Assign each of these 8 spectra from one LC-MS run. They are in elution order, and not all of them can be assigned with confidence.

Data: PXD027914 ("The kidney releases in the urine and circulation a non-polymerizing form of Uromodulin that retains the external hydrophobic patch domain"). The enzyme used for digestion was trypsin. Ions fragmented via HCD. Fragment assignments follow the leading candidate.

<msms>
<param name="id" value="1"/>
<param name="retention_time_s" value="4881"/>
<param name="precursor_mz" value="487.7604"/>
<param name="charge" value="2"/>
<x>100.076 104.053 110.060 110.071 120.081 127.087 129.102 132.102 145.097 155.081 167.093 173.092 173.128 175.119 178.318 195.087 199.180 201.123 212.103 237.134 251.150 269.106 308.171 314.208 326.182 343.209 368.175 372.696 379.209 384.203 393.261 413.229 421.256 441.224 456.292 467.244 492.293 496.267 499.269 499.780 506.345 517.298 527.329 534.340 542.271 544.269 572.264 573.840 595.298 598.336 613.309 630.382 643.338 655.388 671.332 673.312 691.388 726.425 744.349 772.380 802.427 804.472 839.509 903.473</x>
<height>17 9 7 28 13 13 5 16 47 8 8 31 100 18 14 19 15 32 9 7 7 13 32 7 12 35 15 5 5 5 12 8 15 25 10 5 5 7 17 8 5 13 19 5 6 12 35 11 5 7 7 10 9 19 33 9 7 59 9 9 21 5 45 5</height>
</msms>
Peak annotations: 104.05 -> imm(M); 110.07 -> imm(H); 120.08 -> imm(F); 132.10 -> y1; 145.10 -> a2; 155.08 -> b2-H2O; 173.09 -> b2; 212.10 -> b3-H2O; 368.18 -> internal-VHM; 384.20 -> internal-FVH; 441.22 -> internal-GFVH; 467.24 -> internal-VHMV; 499.27 -> y4; 595.30 -> b6-H2O; 598.34 -> y5; 613.31 -> b6; 744.35 -> b7; 802.43 -> y7; 903.47 -> y8
Call: ATGFVHMVL
Confidence: 99%
Modifications: none | Monoisotopic mass: 973.5055 Da
Probable second peptide in the scan: SLIIGHLAQALPAR (3+, m/z 487.30): 175.12 -> y1; 201.12 -> b2; 314.21 -> b3; 343.21 -> y3; 456.29 -> y4; 527.33 -> y5; 655.39 -> y6; 726.43 -> y7; 839.51 -> y8

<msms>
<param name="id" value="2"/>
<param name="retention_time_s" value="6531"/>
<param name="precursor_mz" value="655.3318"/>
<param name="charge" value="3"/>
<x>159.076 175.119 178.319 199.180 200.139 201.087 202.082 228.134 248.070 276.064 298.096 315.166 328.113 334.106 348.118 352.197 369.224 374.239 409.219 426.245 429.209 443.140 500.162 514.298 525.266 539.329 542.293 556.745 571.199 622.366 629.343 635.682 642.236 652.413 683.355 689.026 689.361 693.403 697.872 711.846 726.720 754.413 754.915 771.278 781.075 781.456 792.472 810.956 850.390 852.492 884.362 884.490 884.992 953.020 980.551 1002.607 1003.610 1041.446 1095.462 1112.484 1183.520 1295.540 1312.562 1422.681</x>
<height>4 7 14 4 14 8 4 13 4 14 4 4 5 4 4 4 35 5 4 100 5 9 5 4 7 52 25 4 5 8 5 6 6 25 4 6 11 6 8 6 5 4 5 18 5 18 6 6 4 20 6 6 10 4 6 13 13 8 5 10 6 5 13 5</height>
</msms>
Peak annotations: 175.12 -> y1; 200.14 -> a2; 201.09 -> internal-AE; 202.08 -> internal-SN; 228.13 -> b2; 315.17 -> b3; 328.11 -> internal-PDD; 352.20 -> y3-NH3; 369.22 -> y3; 409.22 -> y4-NH3; 426.25 -> y4; 429.21 -> b4; 443.14 -> internal-PDDD; 500.16 -> internal-PDDDG; 514.30 -> a5; 525.27 -> b5-NH3; 539.33 -> y5; 542.29 -> b5; 571.20 -> internal-PDDDGA; 652.41 -> y6; 711.85 -> y14^2+; 781.46 -> y7; 852.49 -> y8; 980.55 -> y10; 1041.45 -> b10; 1095.46 -> b11-NH3; 1112.48 -> b11; 1183.52 -> b12; 1295.54 -> b13-NH3; 1312.56 -> b13; 1422.68 -> y14
Call: NLSNLPDDDGAAELLGPPR
Confidence: 99%
Modifications: none | Monoisotopic mass: 1962.9647 Da

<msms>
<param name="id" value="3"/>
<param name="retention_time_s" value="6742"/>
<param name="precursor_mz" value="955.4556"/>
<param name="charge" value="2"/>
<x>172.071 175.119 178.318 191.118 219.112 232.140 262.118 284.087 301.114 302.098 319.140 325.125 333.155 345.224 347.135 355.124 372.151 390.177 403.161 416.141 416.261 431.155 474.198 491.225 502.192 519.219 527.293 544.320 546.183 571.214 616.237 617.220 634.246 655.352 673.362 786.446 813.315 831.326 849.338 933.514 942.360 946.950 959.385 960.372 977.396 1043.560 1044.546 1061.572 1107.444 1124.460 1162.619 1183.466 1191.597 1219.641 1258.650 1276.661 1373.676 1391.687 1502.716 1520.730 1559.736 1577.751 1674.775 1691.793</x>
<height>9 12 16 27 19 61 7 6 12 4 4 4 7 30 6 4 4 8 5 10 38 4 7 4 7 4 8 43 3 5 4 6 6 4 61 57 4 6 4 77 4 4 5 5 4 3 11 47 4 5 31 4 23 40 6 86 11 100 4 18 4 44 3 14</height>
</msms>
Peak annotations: 172.07 -> internal-NG; 175.12 -> y1; 191.12 -> a2; 219.11 -> b2; 232.14 -> y2; 262.12 -> internal-FN; 284.09 -> internal-GED-H2O; 301.11 -> internal-NGE; 302.10 -> internal-GED; 319.14 -> internal-FNG; 333.16 -> b3; 345.22 -> y3; 390.18 -> b4; 416.14 -> internal-NGED; 416.26 -> y4; 491.23 -> a5; 502.19 -> b5-NH3; 519.22 -> b5; 527.29 -> y5-NH3; 544.32 -> y5; 616.24 -> b6-H2O; 617.22 -> b6-NH3; 634.25 -> b6; 655.35 -> y6-H2O; 673.36 -> y6; 786.45 -> y7; 831.33 -> b9-H2O; 849.34 -> b9; 933.51 -> y8; 946.95 -> p-NH3^2+; 959.39 -> b10-H2O; 960.37 -> b10-NH3; 977.40 -> b10; 1043.56 -> y9-H2O; 1044.55 -> y9-NH3; 1061.57 -> y9; 1107.44 -> b11-NH3; 1124.46 -> b11; 1162.62 -> y10; 1219.64 -> y11; 1258.65 -> y12-H2O; 1276.66 -> y12; 1373.68 -> y13-H2O; 1391.69 -> y13; 1502.72 -> y14-H2O; 1520.73 -> y14; 1559.74 -> y15-H2O; 1577.75 -> y15; 1674.78 -> y16-NH3; 1691.79 -> y16
Call: AFNGEDGGTQFLEQAIGR
Confidence: 99%
Modifications: none | Monoisotopic mass: 1908.8966 Da

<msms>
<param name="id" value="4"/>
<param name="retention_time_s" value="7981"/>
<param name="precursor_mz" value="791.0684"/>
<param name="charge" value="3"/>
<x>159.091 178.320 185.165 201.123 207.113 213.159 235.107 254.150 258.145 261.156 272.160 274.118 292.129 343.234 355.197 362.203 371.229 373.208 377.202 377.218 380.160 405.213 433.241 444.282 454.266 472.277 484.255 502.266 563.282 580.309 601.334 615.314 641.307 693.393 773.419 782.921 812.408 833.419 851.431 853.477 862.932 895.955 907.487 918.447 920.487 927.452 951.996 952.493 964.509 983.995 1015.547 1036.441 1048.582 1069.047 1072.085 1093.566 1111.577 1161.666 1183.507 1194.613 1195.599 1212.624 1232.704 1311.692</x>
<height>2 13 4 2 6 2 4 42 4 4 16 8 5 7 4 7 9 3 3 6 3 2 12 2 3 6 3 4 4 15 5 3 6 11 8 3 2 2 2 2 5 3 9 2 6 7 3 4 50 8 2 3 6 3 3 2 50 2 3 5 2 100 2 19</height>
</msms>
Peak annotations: 159.09 -> imm(W); 207.11 -> a2; 235.11 -> b2; 258.15 -> y2-H2O; 274.12 -> b3-H2O; 292.13 -> b3; 377.20 -> y3; 377.22 -> a4; 405.21 -> b4; 563.28 -> y4; 773.42 -> y6; 812.41 -> y13^2+; 862.93 -> y14^2+; 895.96 -> b16-H2O^2+; 918.45 -> y15-H2O^2+; 920.49 -> y7; 927.45 -> y15^2+; 952.00 -> y16-CH4SO^2+; 952.49 -> y16-CH4SO^2+ isotope; 984.00 -> y16^2+; 1048.58 -> y8; 1069.05 -> y18^2+; 1161.67 -> y9; 1232.70 -> y10
Call: FSGLIETM(+15.99)DEAIKFPIWTEK
Confidence: 90%
Runners-up: FSGLIETMDESIKFPIWTEK 10%
The evidence is split between these peptides.
Modifications: oxidation on M8 | Monoisotopic mass: 2370.1817 Da
Probable second peptide in the scan: GTLVTFGDVLFATNK (2+, m/z 791.93): 261.16 -> y2; 272.16 -> b3; 362.20 -> y3; 371.23 -> b4; 433.24 -> y4; 472.28 -> b5; 580.31 -> y5; 693.39 -> y6; 907.49 -> y8; 964.51 -> y9; 1111.58 -> y10; 1212.62 -> y11; 1311.69 -> y12

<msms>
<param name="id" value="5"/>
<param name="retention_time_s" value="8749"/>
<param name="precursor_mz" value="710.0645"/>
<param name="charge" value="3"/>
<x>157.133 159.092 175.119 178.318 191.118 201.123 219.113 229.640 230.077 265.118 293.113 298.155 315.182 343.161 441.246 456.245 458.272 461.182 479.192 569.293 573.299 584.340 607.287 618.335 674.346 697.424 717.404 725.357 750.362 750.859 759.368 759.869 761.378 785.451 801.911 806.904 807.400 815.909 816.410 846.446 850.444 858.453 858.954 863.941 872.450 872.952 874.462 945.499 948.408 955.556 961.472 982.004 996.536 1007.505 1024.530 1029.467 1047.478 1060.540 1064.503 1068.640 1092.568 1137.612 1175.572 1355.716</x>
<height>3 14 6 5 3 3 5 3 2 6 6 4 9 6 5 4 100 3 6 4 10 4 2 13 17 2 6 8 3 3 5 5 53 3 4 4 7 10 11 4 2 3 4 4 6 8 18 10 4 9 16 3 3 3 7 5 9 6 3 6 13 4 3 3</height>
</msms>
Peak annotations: 159.09 -> imm(W); 175.12 -> y1; 315.18 -> b6^2+; 618.34 -> y5; 717.40 -> y6; 785.45 -> b8; 846.45 -> y7; 955.56 -> b10; 961.47 -> y8; 1060.54 -> y9; 1068.64 -> b11
Call: KITANTVGLGLVDEVGSWLR
Confidence: 90%
Modifications: none | Monoisotopic mass: 2127.1688 Da

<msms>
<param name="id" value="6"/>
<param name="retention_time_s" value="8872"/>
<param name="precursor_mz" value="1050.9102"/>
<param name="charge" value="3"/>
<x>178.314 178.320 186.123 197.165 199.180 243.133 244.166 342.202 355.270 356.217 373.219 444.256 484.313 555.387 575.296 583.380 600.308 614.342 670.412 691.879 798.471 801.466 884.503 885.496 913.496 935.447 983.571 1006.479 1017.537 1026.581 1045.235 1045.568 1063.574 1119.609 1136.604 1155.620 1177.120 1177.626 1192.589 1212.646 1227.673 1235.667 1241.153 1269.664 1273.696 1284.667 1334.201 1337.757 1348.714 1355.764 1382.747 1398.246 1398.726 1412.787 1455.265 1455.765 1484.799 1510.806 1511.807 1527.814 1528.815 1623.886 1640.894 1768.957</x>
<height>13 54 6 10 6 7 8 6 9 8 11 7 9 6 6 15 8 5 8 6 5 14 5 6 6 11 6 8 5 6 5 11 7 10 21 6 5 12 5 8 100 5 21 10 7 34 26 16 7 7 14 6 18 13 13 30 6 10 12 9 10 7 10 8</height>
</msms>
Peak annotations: 186.12 -> internal-GK; 243.13 -> internal-IE; 342.20 -> internal-IEV; 355.27 -> b3; 356.22 -> internal-IIE; 373.22 -> y3; 444.26 -> y4; 484.31 -> b4; 555.39 -> a5; 575.30 -> y5; 583.38 -> b5; 614.34 -> y11^2+; 670.41 -> b6; 691.88 -> b13^2+; 798.47 -> b8; 801.47 -> y7; 885.50 -> a9; 913.50 -> b9; 1017.54 -> y9; 1026.58 -> b10; 1045.24 -> p-NH3^3+; 1045.57 -> p-NH3^3+ isotope; 1119.61 -> y20^2+; 1155.62 -> b11; 1177.12 -> y21^2+; 1177.63 -> y21^2+ isotope; 1212.65 -> y22^2+; 1227.67 -> y11; 1241.15 -> y23^2+; 1269.66 -> b12; 1284.67 -> y24^2+; 1334.20 -> y25^2+; 1337.76 -> y12-H2O; 1355.76 -> y12; 1382.75 -> b13; 1398.73 -> y26^2+; 1412.79 -> y13; 1455.27 -> y27^2+; 1455.77 -> y27^2+ isotope; 1510.81 -> b14; 1511.81 -> y28^2+; 1527.81 -> y14; 1528.82 -> y14 isotope; 1623.89 -> b15; 1640.89 -> y15; 1768.96 -> y16
Call: KIIEVSGADIENIQLDGKPLTDLLMAPTR
Confidence: 99%
Modifications: none | Monoisotopic mass: 3149.7006 Da

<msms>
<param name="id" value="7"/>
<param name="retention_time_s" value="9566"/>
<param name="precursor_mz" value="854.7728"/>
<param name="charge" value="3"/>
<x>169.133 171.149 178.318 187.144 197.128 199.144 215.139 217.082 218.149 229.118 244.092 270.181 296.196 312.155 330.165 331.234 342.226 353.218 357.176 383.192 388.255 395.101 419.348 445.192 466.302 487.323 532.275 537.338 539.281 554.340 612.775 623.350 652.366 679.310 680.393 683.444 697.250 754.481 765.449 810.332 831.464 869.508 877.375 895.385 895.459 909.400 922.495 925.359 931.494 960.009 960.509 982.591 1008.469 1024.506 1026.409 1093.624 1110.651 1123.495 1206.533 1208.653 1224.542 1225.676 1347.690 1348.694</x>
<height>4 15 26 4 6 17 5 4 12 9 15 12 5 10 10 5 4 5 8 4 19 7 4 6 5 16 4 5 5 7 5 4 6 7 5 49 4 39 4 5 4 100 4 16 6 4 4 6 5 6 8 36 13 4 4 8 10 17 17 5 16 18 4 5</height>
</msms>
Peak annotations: 169.13 -> internal-PV-CO; 171.15 -> a2; 187.14 -> internal-TL-CO; 197.13 -> internal-PV; 199.14 -> b2; 215.14 -> internal-TL; 217.08 -> internal-SE; 218.15 -> y2; 229.12 -> internal-LD; 244.09 -> internal-DQ; 270.18 -> b3; 296.20 -> internal-PVV; 312.16 -> internal-SEL-H2O; 330.17 -> internal-SEL; 331.23 -> y3; 342.23 -> y7^2+; 353.22 -> internal-PVVG; 357.18 -> internal-LDQ; 383.19 -> internal-DAPV; 388.26 -> y4; 445.19 -> internal-SELD; 466.30 -> internal-PVVGI; 487.32 -> y5; 532.28 -> b5; 537.34 -> internal-PVVGIA; 679.31 -> b6; 683.44 -> y7; 754.48 -> y8; 869.51 -> y9; 877.38 -> b8-H2O; 895.39 -> b8; 982.59 -> y10; 1008.47 -> b9; 1093.62 -> y11-NH3; 1110.65 -> y11; 1123.50 -> b10; 1206.53 -> b11-H2O; 1208.65 -> y12-NH3; 1224.54 -> b11; 1225.68 -> y12
Call: VVAFDM(+15.99)SELDTLDQLDAPVVGIAK
Confidence: 99%
Modifications: oxidation on M6 | Monoisotopic mass: 2561.2935 Da

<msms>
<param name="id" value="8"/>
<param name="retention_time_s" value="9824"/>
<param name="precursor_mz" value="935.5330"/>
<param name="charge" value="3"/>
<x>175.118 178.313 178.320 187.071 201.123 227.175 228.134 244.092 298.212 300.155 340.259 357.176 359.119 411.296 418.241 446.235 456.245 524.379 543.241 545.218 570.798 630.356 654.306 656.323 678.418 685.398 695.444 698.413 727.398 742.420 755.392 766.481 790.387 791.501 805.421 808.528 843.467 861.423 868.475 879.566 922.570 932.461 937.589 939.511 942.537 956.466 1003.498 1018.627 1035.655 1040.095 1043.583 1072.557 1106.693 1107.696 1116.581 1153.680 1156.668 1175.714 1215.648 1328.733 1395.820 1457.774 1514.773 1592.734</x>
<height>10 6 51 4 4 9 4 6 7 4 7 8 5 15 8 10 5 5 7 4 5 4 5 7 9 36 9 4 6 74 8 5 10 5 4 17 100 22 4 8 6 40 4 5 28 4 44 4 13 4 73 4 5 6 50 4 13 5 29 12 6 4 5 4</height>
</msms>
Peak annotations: 570.80 -> b12^2+; 698.41 -> y13^2+; 727.40 -> b7; 1395.82 -> y13
Call: AEDALKVGAVDAVVAPDKLAEAALNLIK
Confidence: 50%
Runners-up: ILLIGANGTIGSAVDKELSQRHEIIR via the M+1 peak 15%
The evidence is split between these peptides.
Probable second peptide in the scan: GELNELVLAAAC(+57.02)IAGVDR (2+, m/z 935.99): 175.12 -> y1; 187.07 -> b2; 300.16 -> b3; 446.24 -> y4; 543.24 -> b5; 630.36 -> y6; 656.32 -> b6; 755.39 -> b7; 790.39 -> y7; 861.42 -> y8; 868.48 -> b8; 932.46 -> y9; 939.51 -> b9; 1003.50 -> y10; 1116.58 -> y11; 1215.65 -> y12; 1328.73 -> y13; 1457.77 -> y14